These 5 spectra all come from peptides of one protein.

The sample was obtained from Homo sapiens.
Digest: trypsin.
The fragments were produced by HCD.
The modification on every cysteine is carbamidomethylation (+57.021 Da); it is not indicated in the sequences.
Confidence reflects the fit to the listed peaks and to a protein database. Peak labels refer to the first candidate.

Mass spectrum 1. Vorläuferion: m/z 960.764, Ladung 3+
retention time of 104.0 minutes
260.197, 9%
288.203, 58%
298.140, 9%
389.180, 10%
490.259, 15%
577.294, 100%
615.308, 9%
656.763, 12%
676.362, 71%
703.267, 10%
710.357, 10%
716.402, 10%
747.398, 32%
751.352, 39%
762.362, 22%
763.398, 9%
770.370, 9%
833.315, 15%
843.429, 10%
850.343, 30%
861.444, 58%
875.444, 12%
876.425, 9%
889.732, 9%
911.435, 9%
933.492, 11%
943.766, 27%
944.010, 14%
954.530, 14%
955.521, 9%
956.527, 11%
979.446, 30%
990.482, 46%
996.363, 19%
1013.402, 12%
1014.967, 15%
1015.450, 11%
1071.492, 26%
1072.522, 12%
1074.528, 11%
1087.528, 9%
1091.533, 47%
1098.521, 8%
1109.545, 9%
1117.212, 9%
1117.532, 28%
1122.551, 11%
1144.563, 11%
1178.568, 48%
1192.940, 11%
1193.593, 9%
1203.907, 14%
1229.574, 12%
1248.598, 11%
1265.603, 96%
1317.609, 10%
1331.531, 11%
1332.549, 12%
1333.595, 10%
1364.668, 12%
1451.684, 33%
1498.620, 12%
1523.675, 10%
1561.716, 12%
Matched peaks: 288.203 = y2+, 490.259 = y4+, 577.294 = y5+, 676.362 = y6+, 703.267 = b6+, 747.398 = y7+, 833.315 = b7-NH3+, 843.429 = y8-H2O+, 850.343 = b7+, 861.444 = y8+, 990.482 = y9+, 996.363 = b8-NH3+, 1013.402 = b8+, 1091.533 = y10+, 1178.568 = y11+, 1265.603 = y12+, 1317.609 = y24++, 1364.668 = y13+, 1451.684 = y14+, 1498.620 = b13-H2O+
Sequence: MDLDNNFYSTEVSVSSTENAVSSDLR
Assignment confidence: very high, 99%
Other contenders: n/a

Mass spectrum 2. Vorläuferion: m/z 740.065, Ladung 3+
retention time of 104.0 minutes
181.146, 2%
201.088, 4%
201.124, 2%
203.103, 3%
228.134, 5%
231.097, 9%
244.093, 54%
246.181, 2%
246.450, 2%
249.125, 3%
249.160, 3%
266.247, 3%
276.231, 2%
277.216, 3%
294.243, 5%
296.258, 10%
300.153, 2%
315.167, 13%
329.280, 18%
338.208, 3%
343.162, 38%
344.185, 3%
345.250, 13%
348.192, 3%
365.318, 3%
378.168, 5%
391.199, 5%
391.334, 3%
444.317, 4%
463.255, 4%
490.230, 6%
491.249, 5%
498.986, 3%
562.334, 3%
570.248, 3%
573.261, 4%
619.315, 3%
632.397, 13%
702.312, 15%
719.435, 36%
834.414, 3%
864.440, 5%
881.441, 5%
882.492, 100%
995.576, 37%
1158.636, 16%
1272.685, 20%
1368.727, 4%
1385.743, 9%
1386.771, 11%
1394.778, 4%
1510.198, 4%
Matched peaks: 201.124 = internal-TV, 203.103 = internal-TE-CO, 228.134 = internal-LN, 231.097 = internal-TE, 244.093 = b2+, 246.181 = y2+, 249.125 = internal-FT, 315.167 = a3+, 343.162 = b3+, 345.250 = y3+, 348.192 = internal-VFT, 378.168 = internal-FTE, 391.199 = internal-LNY, 444.317 = y4+, 490.230 = b4+, 491.249 = internal-FTEI, 573.261 = b5-H2O+, 632.397 = y6+, 702.312 = b6-H2O+, 719.435 = y7+, 882.492 = y8+, 995.576 = y9+, 1158.636 = y10+, 1272.685 = y11+, 1368.727 = y12-NH3+
Sequence: [Carbamyl]-AEVFTEILNYIYSSTVVVK
Assignment confidence: high, 90%
Other contenders: n/a

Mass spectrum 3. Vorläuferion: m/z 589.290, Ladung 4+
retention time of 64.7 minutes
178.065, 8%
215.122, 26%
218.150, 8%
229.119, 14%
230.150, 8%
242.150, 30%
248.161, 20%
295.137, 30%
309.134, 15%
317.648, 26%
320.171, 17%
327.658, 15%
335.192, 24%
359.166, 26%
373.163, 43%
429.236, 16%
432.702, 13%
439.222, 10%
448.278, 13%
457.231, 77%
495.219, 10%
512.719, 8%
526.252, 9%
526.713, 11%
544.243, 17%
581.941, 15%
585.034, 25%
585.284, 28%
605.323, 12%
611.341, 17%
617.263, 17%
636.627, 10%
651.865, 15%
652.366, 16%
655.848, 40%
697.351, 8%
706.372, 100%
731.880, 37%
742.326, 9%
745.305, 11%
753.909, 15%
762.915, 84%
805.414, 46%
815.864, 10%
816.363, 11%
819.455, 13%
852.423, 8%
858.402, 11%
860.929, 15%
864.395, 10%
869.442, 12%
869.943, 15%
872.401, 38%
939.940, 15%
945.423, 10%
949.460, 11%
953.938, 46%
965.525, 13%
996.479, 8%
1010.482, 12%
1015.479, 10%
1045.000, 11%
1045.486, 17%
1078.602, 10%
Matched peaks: 229.119 = b3++, 230.150 = y2-H2O+, 248.161 = y2+, 309.134 = b4++, 320.171 = b2+, 335.192 = y3+, 373.163 = b5++, 429.236 = a3+, 439.222 = b3-H2O+, 448.278 = y4+, 457.231 = b3+, 495.219 = b10+++, 526.713 = b7++, 544.243 = b11+++, 581.941 = b12+++, 585.034 = prec-NH3++++, 585.284 = prec-NH3++++ iso1, 611.341 = y5+, 617.263 = b4+, 651.865 = y10++, 652.366 = y10++ iso1, 731.880 = y11++, 742.326 = b10++, 805.414 = y12++, 815.864 = b11++, 816.363 = b11++ iso1, 860.929 = y13-NH3++, 869.442 = y13++, 869.943 = y13++ iso1, 872.401 = b12++, 945.423 = b13-NH3++, 949.460 = y14++, 953.938 = b13++, 1010.482 = b14++, 1045.486 = b15-NH3++
Sequence: RYHCQFCFQRFLYLSTK
Assignment confidence: very high, 99%
Other contenders: n/a

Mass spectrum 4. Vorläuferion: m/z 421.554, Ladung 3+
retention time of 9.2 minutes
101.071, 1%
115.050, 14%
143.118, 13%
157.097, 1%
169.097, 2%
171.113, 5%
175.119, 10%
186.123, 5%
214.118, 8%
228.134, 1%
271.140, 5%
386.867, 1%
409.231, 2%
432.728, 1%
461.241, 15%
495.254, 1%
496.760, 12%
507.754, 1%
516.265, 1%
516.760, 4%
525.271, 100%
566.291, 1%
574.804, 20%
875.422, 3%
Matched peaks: 101.071 = imm. Q, 115.050 = b1+, 157.097 = internal-VG, 175.119 = y1+, 186.123 = a2+, 214.118 = b2+, 228.134 = internal-VGA, 271.140 = b3+, 409.231 = y3+, 432.728 = y7++, 461.241 = y8++, 496.760 = y9++, 516.760 = y10-NH3++, 525.271 = y10++, 566.291 = y11-NH3++, 574.804 = y11++
Sequence: [Carbamyl]-AVGAGNQGRPHR
Assignment confidence: very high, 99%
Other contenders: n/a

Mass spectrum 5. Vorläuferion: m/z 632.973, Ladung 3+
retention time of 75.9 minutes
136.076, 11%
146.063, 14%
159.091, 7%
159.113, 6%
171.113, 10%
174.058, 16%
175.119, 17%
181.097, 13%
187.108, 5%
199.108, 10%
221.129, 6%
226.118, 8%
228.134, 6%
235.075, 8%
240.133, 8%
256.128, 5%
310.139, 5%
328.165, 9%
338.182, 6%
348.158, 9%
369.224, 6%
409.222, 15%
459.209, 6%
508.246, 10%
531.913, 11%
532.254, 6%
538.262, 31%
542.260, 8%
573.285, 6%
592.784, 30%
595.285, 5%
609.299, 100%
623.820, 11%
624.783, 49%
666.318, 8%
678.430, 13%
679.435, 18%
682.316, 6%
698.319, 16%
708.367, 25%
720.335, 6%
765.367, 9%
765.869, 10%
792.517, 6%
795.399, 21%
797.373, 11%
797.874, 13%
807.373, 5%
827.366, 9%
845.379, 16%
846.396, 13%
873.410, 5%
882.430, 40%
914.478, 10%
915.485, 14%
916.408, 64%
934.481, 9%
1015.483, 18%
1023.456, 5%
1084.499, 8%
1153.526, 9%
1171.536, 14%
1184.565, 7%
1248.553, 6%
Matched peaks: 136.076 = imm. Y, 159.113 = internal-VS-CO, 171.113 = internal-AV, 175.119 = y1+, 187.108 = internal-VS, 240.133 = b2-H2O+, 338.182 = y2+, 409.222 = y3+, 508.246 = b9++, 538.262 = y4+, 595.285 = b5+, 609.299 = y5+, 682.316 = b6+, 708.367 = y6+, 795.399 = y7+, 827.366 = b7-H2O+, 845.379 = b7+, 882.430 = y8+, 916.408 = b8+, 1015.483 = b9+, 1084.499 = b10-H2O+, 1171.536 = b11-H2O+
Sequence: [Carbamyl]-TLAEHSYAVSSVAEAYR
Assignment confidence: very high, 99%
Other contenders: n/a

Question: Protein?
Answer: Zinc finger and BTB domain-containing protein 38 (ZBTB38, Q8NAP3).

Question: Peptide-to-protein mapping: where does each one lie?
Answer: AEVFTEILNYIYSSTVVVK (81-99), TLAEHSYAVSSVAEAYR (217-233), MDLDNNFYSTEVSVSSTENAVSSDLR (662-687), AVGAGNQGRPHR (992-1003), RYHCQFCFQRFLYLSTK (1093-1109).

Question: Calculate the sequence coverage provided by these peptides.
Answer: They cover 91 of 1195 residues (8%).